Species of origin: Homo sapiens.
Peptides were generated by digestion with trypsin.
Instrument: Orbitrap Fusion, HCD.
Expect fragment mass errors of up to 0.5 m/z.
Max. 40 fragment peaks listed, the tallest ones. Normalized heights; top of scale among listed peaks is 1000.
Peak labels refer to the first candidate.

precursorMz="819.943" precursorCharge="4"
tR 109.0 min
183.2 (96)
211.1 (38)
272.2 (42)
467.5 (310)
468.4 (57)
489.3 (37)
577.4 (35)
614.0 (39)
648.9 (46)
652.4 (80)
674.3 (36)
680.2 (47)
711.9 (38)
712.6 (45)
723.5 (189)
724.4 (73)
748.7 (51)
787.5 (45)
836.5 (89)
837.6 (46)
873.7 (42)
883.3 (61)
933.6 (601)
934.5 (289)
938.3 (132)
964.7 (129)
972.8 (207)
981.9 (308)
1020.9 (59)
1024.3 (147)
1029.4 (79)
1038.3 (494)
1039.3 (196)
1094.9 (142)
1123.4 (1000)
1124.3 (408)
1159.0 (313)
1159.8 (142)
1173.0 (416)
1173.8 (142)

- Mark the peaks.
  489.3 → y4
652.4 → y5 +Y
723.5 → y6 +A
836.5 → y7 +I
933.6 → y8 +P
467.5 → y8^2
272.2 → b3 +TGI
614.0 → b11^2
748.7 → b13^2 +LR
873.7 → b15^2 +YS
938.3 → b16^2 +E
981.9 → b17^2 +S
1038.3 → b18^2 +L
1094.9 → b19^2 +L
1123.4 → b20^2 +G
1173.0 → b21^2 +V
724.4 → y6 isotope
837.6 → y7 isotope
934.5 → y8 isotope

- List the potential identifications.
  TGIREQLDAELLRYSESLLGVPIAYDNIK (0.99)

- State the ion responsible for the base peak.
  The peak at m/z 1123.4 is b20^2: the first 20 residues (TGIREQLDAELLRYSESLLG), charge 2+.